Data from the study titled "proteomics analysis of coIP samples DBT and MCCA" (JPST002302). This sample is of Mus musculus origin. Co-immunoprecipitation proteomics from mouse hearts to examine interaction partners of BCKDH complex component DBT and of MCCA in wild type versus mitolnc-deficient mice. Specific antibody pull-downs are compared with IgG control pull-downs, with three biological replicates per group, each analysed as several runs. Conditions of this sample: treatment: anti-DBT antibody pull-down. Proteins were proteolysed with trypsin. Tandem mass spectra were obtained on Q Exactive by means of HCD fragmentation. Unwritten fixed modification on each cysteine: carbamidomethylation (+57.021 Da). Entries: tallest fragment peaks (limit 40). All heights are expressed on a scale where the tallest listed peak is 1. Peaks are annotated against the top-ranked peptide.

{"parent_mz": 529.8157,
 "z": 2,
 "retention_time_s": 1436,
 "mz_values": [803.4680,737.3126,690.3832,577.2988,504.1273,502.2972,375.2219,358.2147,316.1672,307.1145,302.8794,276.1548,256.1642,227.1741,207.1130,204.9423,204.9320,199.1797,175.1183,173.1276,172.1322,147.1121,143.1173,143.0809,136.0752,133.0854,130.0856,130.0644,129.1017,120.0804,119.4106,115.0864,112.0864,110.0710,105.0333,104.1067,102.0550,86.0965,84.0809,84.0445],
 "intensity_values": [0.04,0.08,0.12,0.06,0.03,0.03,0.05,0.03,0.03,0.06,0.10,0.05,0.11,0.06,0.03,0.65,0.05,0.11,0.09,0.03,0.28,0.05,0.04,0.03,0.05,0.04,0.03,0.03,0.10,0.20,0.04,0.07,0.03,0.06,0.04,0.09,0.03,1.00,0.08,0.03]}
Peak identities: 86.0965: imm. L/I, 690.3832: y6, 256.1642: b3, 129.1017: y1-H2O, 84.0809: imm. K-NH3, 115.0864: a2, 577.2988: y5, 147.1121: y1, 375.2219: y3, 276.1548: y2, 803.4680: y7, 358.2147: internal IIM, 316.1672: internal IMA, 102.0550: imm. E, 143.0809: b2, 84.0445: imm. E-H2O, 130.0856: y1-NH3
Call: AAIIIMAVEK
Confidence: firm
Modifications: none | Molecular formula: C48H87N11O13S | Calculated mass: 1057.6206 Da | Backbone bonds with an ion: 7 of 9 | Species: Mus musculus | Observed mass: 1057.617 Da | Order not shown by the fragments: M6-A7